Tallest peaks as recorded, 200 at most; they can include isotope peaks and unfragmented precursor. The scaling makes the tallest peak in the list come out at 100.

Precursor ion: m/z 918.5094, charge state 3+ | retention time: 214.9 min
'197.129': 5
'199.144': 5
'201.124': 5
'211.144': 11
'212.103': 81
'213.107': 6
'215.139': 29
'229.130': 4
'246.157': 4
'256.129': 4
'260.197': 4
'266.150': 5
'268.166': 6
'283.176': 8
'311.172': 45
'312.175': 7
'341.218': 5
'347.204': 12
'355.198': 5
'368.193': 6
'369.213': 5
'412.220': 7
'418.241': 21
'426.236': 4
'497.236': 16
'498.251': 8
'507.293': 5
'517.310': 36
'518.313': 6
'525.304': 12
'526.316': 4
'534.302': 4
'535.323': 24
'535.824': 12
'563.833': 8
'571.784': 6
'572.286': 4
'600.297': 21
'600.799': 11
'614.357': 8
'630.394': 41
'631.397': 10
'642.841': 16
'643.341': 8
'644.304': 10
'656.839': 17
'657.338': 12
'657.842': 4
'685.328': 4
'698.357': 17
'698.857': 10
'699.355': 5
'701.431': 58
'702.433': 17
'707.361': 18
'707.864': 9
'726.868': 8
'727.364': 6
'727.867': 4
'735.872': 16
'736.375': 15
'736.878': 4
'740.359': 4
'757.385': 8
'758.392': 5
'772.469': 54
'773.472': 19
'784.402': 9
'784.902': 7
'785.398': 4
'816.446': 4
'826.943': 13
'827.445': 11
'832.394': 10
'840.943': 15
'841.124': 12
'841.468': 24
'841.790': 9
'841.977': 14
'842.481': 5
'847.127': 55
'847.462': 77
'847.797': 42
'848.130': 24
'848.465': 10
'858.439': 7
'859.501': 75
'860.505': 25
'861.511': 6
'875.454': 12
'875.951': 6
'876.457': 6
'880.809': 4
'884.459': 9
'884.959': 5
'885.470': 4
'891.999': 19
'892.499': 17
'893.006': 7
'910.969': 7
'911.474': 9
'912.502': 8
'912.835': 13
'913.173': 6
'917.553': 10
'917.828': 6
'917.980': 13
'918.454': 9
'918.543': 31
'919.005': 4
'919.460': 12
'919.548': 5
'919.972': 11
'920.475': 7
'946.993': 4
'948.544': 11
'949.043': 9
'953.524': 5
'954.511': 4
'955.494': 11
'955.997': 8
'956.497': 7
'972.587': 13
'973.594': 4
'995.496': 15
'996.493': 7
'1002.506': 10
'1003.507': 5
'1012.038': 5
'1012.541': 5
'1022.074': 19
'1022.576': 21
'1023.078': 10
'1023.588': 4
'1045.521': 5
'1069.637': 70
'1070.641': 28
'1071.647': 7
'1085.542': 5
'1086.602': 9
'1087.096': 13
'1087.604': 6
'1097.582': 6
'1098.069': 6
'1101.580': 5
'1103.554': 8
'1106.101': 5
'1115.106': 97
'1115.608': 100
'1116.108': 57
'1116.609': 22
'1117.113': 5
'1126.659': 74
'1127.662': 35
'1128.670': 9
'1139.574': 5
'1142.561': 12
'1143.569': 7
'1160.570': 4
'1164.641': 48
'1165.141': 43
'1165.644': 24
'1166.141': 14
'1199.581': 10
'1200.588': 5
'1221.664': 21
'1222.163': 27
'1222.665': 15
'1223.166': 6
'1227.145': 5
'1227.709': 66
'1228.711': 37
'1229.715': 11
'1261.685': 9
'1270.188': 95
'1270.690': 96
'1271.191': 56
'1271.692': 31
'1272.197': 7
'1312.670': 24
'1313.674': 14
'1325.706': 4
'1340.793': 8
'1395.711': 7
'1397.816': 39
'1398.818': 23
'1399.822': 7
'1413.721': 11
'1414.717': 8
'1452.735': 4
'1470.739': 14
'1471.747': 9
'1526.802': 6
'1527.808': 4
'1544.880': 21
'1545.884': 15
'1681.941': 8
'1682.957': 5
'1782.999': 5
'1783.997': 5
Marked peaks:
246.157,y2
347.204,y3
418.241,y4
517.310,y5
630.394,y6
701.431,y7
772.469,y8
859.501,y9
972.587,y10
1069.637,y11
535.323,y11(2+)
1126.659,y12
563.833,y12(2+)
1227.709,y13
614.357,y13(2+)
1340.793,y14
1397.816,y15
1544.880,y16
1681.941,y17
841.468,y17(2+)
1782.999,y18
891.999,y18(2+)
948.544,y19(2+)
1022.074,y20(2+)
1086.602,y21(2+)
1115.106,y22(2+)
1164.641,y23(2+)
1221.664,y24(2+)
1270.188,y25(2+)
847.127,y25(3+)
880.809,y26(3+)
215.139,b2
426.236,b4
525.304,b5
858.439,b8
1413.721,b13
707.361,b13(2+)
1526.802,b14
229.130,y2-NH3
526.316,y11-H2O(2+)
1106.101,y22-H2O(2+)
1261.685,y25-NH3(2+)
197.129,b2-H2O
507.293,b5-H2O
1395.711,b13-H2O
698.357,b13-H2O(2+)
912.502,p-H2O(3+)
201.124,LS internal
211.144,PL internal
212.103,PN internal
256.129,TGP internal
268.166,GPL internal
311.172,PNV internal
355.198,GPLS internal
368.193,PNVG internal
369.213,ITGP internal
412.220,TPNV internal
497.236,PNVGE internal
644.304,PNVGEF internal
213.107,PN internal M+1
312.175,PNV internal M+1
518.313,y5 M+1
535.824,y11(2+) M+1
631.397,y6 M+1
698.857,b13-H2O(2+) M+1
699.355,b13-H2O(2+) M+2
702.433,y7 M+1
707.864,b13(2+) M+1
773.472,y8 M+1
841.977,y17(2+) M+1
842.481,y17(2+) M+2
847.462,y25(3+) M+1
847.797,y25(3+) M+2
848.130,y25(3+) M+3
860.505,y9 M+1
861.511,y9 M+2
892.499,y18(2+) M+1
893.006,y18(2+) M+2
912.835,p-H2O(3+) M+1
913.173,p-H2O(3+) M+2
949.043,y19(2+) M+1
973.594,y10 M+1
1022.576,y20(2+) M+1
1023.078,y20(2+) M+2
1023.588,y20(2+) M+3
1070.641,y11 M+1
1071.647,y11 M+2
1087.096,y21(2+) M+1
1087.604,y21(2+) M+2
1115.608,y22(2+) M+1
1116.108,y22(2+) M+2
1116.609,y22(2+) M+3
1127.662,y12 M+1
1128.670,y12 M+2
1165.141,y23(2+) M+1
1165.644,y23(2+) M+2
1166.141,y23(2+) M+3
1222.163,y24(2+) M+1
1222.665,y24(2+) M+2
1223.166,y24(2+) M+3
1228.711,y13 M+1
1229.715,y13 M+2
1270.690,y25(2+) M+1
1271.191,y25(2+) M+2
1271.692,y25(2+) M+3
1398.818,y15 M+1
1399.822,y15 M+2
1414.717,b13 M+1
1527.808,b14 M+1
1545.884,y16 M+1
1682.957,y17 M+1
1783.997,y18 M+1
Match: LTPNVGEFITHFGITGPLSAAIVATAR, probability 90%
Molecular formula: C126H201N33O36
Theoretical neutral mass: 2752.4912 Da
Error: +5.5 ppm
Explained intensity: 77%
Bond coverage: 25 of 26
Source protein: Transcription-associated protein 1 (Nipped-A, Q8I8U7)
Position in protein: 3660-3686
Protein's organism: Drosophila melanogaster
Precursor neutral mass: 2752.506 Da
Order not shown by the fragments: A26-R27

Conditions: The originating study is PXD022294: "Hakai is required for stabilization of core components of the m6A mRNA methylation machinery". Species of origin: Drosophila melanogaster. Experimental condition: strain: S2R+; material: cells; genotype: control knockdown (lacZ dsRNA). Peptides were produced with trypsin as the protease. MS/MS on Q Exactive Plus, fragmentation by HCD.